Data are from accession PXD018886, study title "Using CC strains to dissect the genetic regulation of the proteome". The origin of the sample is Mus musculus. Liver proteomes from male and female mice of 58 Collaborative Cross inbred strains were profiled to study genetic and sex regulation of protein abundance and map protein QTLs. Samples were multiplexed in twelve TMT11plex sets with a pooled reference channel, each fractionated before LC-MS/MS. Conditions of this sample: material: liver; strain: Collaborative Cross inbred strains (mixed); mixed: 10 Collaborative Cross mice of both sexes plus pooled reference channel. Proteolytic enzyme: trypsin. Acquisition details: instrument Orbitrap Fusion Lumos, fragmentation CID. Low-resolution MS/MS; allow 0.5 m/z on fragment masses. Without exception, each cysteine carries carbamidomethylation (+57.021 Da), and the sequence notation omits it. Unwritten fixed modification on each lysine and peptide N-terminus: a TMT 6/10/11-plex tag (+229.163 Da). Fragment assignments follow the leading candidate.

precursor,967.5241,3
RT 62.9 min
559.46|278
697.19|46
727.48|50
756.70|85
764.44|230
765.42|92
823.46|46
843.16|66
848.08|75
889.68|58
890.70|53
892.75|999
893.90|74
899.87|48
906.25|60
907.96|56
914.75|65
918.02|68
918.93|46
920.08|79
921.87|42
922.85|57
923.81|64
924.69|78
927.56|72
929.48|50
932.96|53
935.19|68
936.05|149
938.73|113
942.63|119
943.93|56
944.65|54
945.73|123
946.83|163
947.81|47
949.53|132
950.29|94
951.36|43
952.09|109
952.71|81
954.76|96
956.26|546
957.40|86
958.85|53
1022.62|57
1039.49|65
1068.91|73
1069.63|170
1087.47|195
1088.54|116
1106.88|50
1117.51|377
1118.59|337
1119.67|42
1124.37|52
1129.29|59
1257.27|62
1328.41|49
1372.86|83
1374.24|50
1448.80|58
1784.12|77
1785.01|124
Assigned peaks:
  764.44 y4
  1117.51 y7 +PQQ
  559.46 y7^2
  1087.47 b8
  843.16 b14^2
  727.48 b5-18
  956.26 b7-18
  892.75 b15^2 or y5
  765.42 y4+i
  957.40 b7-18+i
  1088.54 b8+i
  1118.59 y7+i
Rank 1: SMPTVTQIPLEGSNVPQQPQYK
Certainty: 60%
Measured neutral mass: 2899.550 Da